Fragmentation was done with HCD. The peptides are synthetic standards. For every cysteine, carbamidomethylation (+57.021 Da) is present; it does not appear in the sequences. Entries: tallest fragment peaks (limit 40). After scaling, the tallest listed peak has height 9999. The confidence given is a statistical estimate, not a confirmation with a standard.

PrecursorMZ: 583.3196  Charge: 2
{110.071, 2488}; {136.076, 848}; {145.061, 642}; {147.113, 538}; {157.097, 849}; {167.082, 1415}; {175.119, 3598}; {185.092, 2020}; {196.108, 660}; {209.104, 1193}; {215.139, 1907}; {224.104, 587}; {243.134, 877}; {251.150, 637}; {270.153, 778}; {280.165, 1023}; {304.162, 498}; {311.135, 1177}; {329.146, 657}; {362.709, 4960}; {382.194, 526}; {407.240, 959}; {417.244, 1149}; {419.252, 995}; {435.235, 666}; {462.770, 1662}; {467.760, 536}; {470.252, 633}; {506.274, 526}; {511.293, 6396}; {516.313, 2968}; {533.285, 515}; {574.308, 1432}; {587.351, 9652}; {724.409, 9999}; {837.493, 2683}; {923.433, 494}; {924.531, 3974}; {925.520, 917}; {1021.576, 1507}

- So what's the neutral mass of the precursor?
  1164.625 Da. Working: subtract the proton mass 1.00728 from the m/z, then multiply by 2.

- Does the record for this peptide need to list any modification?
  Negative.

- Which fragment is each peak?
  y1+ +R	175.119
y2+ +E	304.162
y3+ +L	417.244
y4+ +V	516.313
y5+ +A	587.351
y6+ +H	724.409
y6++	362.709
y7+ +L	837.493
y7++	419.252
y8+ +S	924.531
y8++	462.770
y9+ +P	1021.576
y9++	511.293
b2+ +GS	145.061
b4+ +PS	329.146
b3-H2O+	224.104
b4-H2O+	311.135
precursor-H2O++	574.308
internal-SP-CO	157.097
internal-SP-H2O	167.082
internal-SP	185.092
internal-HA	209.104
internal-LE-CO	215.139
internal-LE	243.134
internal-LH	251.150
internal-PSLH	435.235
internal-PSLHA	506.274
H immonium	110.071

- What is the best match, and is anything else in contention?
  GSPSLHAVLER
Match probability: 99%
Alternatives: n/a

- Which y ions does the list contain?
  y1, y2, y3, y4, y5, y6, y7, y8 and y9.

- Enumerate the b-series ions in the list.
  b2 and b4.

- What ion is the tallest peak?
  m/z 724.409 is labelled y6+, which refers to the last 6 residues (HAVLER), charge 1+.